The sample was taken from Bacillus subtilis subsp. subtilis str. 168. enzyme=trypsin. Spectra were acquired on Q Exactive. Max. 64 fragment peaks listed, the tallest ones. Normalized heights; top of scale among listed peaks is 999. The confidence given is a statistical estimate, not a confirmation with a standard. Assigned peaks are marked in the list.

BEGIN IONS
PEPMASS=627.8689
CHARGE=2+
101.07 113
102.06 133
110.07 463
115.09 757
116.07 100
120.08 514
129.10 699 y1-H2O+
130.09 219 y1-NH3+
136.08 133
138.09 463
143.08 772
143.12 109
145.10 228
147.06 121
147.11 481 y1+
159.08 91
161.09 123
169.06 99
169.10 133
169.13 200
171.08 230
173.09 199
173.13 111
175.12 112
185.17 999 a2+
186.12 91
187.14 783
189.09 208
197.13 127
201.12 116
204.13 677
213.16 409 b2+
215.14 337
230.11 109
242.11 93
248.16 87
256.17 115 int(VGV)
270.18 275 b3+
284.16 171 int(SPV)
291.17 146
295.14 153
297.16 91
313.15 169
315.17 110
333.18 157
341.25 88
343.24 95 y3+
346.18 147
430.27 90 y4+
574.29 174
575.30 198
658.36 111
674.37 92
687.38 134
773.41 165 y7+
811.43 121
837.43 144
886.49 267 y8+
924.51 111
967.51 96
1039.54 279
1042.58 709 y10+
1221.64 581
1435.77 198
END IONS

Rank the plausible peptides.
{"IVGVLDIDSPVK": "99%"}

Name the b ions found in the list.
b2 and b3.

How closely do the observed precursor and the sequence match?
Theoretical m/z = 627.8688, thus error = +0.1 ppm.